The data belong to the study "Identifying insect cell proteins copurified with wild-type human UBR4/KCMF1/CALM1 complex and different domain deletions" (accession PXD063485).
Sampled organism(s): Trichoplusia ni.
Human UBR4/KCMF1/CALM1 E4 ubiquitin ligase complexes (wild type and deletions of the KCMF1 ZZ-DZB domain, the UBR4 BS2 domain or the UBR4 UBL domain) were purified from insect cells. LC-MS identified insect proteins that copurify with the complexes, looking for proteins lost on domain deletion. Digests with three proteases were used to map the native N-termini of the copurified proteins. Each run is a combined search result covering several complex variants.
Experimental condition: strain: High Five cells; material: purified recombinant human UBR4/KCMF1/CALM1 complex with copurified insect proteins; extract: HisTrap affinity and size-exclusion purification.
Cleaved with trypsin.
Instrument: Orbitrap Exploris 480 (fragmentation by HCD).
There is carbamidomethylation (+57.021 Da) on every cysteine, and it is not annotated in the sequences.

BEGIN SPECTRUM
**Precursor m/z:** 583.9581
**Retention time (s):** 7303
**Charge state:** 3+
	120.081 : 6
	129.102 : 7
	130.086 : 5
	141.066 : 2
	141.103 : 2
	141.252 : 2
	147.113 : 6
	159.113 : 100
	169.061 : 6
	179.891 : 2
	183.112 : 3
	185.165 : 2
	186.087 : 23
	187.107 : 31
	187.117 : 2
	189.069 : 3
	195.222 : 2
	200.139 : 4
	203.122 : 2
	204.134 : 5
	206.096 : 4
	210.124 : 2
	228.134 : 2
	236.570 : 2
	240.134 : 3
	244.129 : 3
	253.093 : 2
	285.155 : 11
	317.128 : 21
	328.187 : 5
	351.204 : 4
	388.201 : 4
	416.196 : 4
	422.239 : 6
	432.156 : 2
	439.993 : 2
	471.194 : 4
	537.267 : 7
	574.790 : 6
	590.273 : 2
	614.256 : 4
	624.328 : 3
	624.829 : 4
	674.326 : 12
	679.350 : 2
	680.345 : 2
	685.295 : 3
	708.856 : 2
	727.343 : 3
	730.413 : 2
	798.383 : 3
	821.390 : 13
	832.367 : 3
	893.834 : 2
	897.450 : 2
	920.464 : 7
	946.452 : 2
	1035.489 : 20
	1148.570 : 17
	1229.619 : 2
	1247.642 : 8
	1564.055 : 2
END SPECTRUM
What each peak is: 147.11 -> y1, 204.13 -> y2, 351.20 -> y3, 422.24 -> y4, 537.27 -> y5, 674.33 -> y6, 821.39 -> y7, 920.46 -> y8, 1035.49 -> y9, 1148.57 -> y10, 574.79 -> y10 2+, 1247.64 -> y11, 624.33 -> y11 2+, 187.11 -> b2, 129.10 -> y1-H2O, 130.09 -> y1-NH3, 679.35 -> y12-H2O 2+, 159.11 -> a2, 186.09 -> internal GQ, 189.07 -> internal MG, 200.14 -> internal QV-CO, 228.13 -> internal QV, 253.09 -> internal HD, 285.16 -> internal GQV, 317.13 -> internal MGQ, 328.19 -> internal VLD, 416.20 -> internal VMGQ, 120.08 -> immonium F
Best candidate: SVMGQVLDVFHDAFGK
ID confidence: very high, 99%
Mods: none
Monoisotopic mass: 1748.8556 Da
Backbone bonds with an ion: 12 of 15
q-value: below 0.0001
Protein: [histone H3]-lysine(4) N-trimethyltransferase (LOC113503142, A0A7E5WK94)
Location: 158-173
Taxon: Trichoplusia ni
Neutral mass: 1748.852 Da
Order not fixed by the main ion series: S1-V2, M3-Q5